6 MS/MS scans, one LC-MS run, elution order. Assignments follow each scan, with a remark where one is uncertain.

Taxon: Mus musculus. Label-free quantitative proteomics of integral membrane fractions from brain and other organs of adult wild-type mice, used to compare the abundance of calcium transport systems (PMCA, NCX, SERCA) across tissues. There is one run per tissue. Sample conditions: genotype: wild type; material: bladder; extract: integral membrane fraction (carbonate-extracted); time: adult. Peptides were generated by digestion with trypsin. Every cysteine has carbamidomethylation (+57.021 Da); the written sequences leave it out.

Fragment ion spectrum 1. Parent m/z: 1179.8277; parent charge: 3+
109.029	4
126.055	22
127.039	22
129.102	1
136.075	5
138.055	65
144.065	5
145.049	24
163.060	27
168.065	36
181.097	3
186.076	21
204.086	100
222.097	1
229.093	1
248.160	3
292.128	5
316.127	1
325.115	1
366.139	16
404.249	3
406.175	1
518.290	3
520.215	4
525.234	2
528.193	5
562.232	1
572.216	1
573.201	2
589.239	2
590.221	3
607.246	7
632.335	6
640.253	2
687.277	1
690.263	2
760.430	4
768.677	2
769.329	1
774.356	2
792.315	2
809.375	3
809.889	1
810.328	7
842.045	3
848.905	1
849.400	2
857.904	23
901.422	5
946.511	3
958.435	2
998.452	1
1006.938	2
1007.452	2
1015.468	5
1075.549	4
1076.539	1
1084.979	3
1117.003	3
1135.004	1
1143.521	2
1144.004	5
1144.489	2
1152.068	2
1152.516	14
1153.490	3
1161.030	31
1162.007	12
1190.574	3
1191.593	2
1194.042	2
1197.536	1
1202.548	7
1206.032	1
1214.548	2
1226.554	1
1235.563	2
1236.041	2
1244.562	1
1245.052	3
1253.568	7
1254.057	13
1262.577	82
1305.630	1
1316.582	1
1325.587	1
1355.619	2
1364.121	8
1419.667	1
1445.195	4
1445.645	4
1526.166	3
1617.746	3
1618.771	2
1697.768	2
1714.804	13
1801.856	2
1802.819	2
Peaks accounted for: y2 = 248.160, y4 = 404.249, y5 = 518.290, y6 = 632.335, y7 = 760.430, y8 = 946.511, y9 = 1075.549, y10 = 1190.574, y12 = 1419.667, y14 = 1617.746, y14 2+ = 809.375, y15 = 1714.804, y15 2+ = 857.904, y16 = 1801.856, y16 2+ = 901.422, y17 2+ = 958.435, y18 2+ = 1015.468, b2 = 292.128, b3 = 406.175, b4 = 520.215, b5 = 607.246, y1-H2O = 129.102, y15-NH3 = 1697.768, y15-H2O 2+ = 848.905, y15-NH3 2+ = 849.400, y18-NH3 2+ = 1006.938, b5-H2O = 589.239, b5-NH3 = 590.221, b6-NH3 = 687.277, HexNAc fragment oxonium = 138.055, HexNAc fragment oxonium = 144.065, HexNAc-2H2O oxonium = 168.065, HexNAc-H2O oxonium = 186.076, HexNAc oxonium = 204.086, HexHexNAc oxonium = 366.139, Hex2HexNAc oxonium = 528.193, Y0 3+ = 774.356, Y1 3+ = 842.045, Y0 2+ = 1161.030, Y1 2+ = 1262.577, Y2 2+ = 1364.121, Y4 2+ = 1526.166, NN internal = 229.093, EW internal = 316.127, PPTNDD internal = 640.253, imm(Y) = 136.075
Top hit: YQN(HexNAc2Hex5)NSPPTNDDEWKNNGVTK
P(correct): 0.90
Next best: nothing close

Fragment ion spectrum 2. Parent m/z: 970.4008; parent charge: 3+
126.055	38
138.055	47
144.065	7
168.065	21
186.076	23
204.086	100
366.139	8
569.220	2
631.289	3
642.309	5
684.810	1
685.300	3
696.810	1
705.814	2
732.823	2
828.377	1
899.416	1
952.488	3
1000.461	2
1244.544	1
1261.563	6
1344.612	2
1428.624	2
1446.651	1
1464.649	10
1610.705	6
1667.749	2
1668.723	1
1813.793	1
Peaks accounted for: y5 = 642.309, y7 = 828.377, y8 = 899.416, y9 = 1000.461, HexNAc fragment oxonium = 138.055, HexNAc fragment oxonium = 144.065, HexNAc-2H2O oxonium = 168.065, HexNAc-H2O oxonium = 186.076, HexNAc oxonium = 204.086, HexHexNAc oxonium = 366.139, Y0 2+ = 631.289, Y1 2+ = 732.823, Y0 = 1261.563, Y1 = 1464.649, Y1+Fuc = 1610.705, Y2 = 1667.749, Y2+Fuc = 1813.793
Top hit: N(HexNAc5Hex3Fuc1)FTAADWGHSR
P(correct): 0.90
Next best: nothing close

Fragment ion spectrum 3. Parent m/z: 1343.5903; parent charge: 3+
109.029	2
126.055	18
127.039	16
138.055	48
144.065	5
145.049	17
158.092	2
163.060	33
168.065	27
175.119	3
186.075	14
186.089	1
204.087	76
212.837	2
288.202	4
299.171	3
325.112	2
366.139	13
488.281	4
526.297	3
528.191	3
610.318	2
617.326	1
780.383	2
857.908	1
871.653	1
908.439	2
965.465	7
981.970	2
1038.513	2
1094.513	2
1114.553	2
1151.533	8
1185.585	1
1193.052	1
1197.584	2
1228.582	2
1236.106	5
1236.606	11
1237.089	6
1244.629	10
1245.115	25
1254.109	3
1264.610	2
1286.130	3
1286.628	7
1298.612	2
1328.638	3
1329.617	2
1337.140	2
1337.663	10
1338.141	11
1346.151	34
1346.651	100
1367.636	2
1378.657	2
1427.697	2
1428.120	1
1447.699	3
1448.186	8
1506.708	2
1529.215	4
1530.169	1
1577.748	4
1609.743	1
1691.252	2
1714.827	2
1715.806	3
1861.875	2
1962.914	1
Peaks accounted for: y1 = 175.119, y2 = 288.202, y4 = 488.281, y5 = 617.326, y6 = 780.383, y8 = 908.439, y9 = 965.465, y10 = 1094.513, y11 = 1151.533, y12 = 1264.610, y13 = 1378.657, y14 = 1506.708, y15 = 1577.748, y16 = 1714.827, y16 2+ = 857.908, y17 = 1861.875, y18 = 1962.914, y18 2+ = 981.970, y19 2+ = 1038.513, b2 = 186.089, b3 = 299.171, b5 = 526.297, b6-NH3 = 610.318, a2 = 158.092, HexNAc fragment oxonium = 138.055, HexNAc fragment oxonium = 144.065, HexNAc-2H2O oxonium = 168.065, HexNAc-H2O oxonium = 186.075, HexNAc oxonium = 204.087, HexHexNAc oxonium = 366.139, Hex2HexNAc oxonium = 528.191, Y0 2+ = 1244.629, Y1 2+ = 1346.151, Y2 2+ = 1447.699, Y4 2+ = 1609.743, Y1 2+ 13C = 1346.651
Top hit: NALN(HexNAc2Hex7)LTFHAQNLGEGGAYEAELR
P(correct): 0.90
Next best: nothing close

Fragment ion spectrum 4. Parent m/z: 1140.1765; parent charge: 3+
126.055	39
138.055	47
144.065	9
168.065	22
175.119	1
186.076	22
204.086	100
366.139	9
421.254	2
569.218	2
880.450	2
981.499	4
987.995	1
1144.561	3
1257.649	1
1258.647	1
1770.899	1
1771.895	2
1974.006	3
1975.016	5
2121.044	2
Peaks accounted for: no assignments
Top hit: unidentified

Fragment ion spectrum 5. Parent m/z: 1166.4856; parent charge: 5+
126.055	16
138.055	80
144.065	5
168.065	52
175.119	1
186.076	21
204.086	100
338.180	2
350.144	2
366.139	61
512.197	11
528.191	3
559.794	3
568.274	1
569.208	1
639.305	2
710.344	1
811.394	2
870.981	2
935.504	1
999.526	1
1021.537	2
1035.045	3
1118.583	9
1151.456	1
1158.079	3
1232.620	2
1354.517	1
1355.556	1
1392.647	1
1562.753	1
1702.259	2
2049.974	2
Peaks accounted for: no assignments
Top hit: not identified

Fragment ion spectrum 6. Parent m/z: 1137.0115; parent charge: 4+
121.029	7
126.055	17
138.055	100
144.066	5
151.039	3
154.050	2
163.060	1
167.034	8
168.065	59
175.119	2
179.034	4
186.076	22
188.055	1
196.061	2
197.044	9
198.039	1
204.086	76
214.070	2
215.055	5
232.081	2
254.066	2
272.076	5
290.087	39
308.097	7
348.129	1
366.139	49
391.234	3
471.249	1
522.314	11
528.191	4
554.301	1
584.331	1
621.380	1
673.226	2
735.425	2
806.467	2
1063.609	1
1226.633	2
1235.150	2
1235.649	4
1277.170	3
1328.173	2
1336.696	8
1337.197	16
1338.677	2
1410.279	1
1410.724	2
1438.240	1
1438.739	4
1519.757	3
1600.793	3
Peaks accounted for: y1 = 175.119, y4 = 522.314, y5 = 621.380, y6 = 735.425, y7 = 806.467, y10 = 1063.609, y14-NH3 = 1519.757, HexNAc fragment oxonium = 138.055, HexNAc fragment oxonium = 144.066, HexNAc-2H2O oxonium = 168.065, HexNAc-H2O oxonium = 186.076, HexNAc oxonium = 204.086, NeuGc-H2O oxonium = 290.087, NeuGc oxonium = 308.097, HexHexNAc oxonium = 366.139, Hex2HexNAc oxonium = 528.191, Y0 2+ = 1235.150, Y1 2+ = 1336.696, Y2 2+ = 1438.240, Y0 2+ 13C = 1235.649, Y1 2+ 13C = 1337.197, Y2 2+ 13C = 1438.739
Top hit: LGLSFNSITVMEN(HexNAc4Hex4NeuGc2)GSLANVPHLR picked at isotope +1
P(correct): 0.90
Next best: nothing close